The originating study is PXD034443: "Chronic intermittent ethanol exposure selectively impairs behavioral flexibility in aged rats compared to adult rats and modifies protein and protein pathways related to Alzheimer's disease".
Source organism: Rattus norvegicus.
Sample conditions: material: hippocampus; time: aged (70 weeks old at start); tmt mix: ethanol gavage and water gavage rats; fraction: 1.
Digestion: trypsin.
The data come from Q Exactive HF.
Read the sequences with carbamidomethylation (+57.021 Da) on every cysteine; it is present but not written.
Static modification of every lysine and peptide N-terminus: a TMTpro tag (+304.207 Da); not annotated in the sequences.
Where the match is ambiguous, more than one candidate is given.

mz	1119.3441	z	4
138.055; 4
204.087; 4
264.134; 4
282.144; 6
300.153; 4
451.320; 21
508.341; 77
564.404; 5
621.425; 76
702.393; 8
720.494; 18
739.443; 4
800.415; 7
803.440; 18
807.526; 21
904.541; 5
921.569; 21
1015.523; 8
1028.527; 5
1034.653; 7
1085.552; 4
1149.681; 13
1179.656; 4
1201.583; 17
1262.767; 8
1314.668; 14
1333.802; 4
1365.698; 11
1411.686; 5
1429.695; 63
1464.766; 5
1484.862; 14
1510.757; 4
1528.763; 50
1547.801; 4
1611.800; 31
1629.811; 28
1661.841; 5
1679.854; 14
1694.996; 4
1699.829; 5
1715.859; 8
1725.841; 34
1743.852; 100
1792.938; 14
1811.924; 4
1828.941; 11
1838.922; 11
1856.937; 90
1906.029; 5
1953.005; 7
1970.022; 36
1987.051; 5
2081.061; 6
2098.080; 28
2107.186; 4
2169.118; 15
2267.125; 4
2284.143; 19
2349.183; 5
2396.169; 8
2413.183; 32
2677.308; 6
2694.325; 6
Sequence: M(ox)IHTPDADLDVTNILQADEPTTLTTNALDLNSVLGK
Confidence: weak
Other candidates: MIH(ox)TPDADLDVTNILQADEPTTLTTNALDLNSVLGK - very weak; IM(ox)HTPDADLDVTNILQADEPTTLTTNALDLNSVLGK - very weak
Neutral mass: 4473.347 Da
Peak assignments (first sequence): 1743.85 -> b13; 1856.94 -> b14; 508.34 -> y2; 621.43 -> y3; 1429.70 -> b10; 1528.76 -> b11; 1970.02 -> b15; 1725.84 -> b13-H2O; 2413.18 -> b19; 1611.80 -> b12-H2O; 2098.08 -> b16; 1629.81 -> b12; 451.32 -> y1; 921.57 -> y6; 807.53 -> y5; 2284.14 -> b18; 803.44 -> b4; 720.49 -> y4; 1201.58 -> b8; 2169.12 -> b17; 1679.85 -> b13-CH4SO; 1792.94 -> b14-CH4SO; 1314.67 -> b9; 1149.68 -> y8; 1365.70 -> b10-CH4SO; 1838.92 -> b14-H2O; 1828.94 -> a14; 1015.52 -> b6; 2396.17 -> b19-NH3; 1715.86 -> a13; 702.39 -> b3; 1262.77 -> y9; 1034.65 -> y7; 1953.01 -> b15-NH3; 2081.06 -> b16-NH3; 2694.33 -> b22-H2O; 1411.69 -> b10-H2O; 1464.77 -> b11-CH4SO; 2349.18 -> b19-CH4SO; 904.54 -> y6-NH3; 1906.03 -> b15-CH4SO; 2267.13 -> b18-NH3; 300.15 -> int(ADL); 739.44 -> b4-CH4SO; 1333.80 -> y10; 1510.76 -> b11-H2O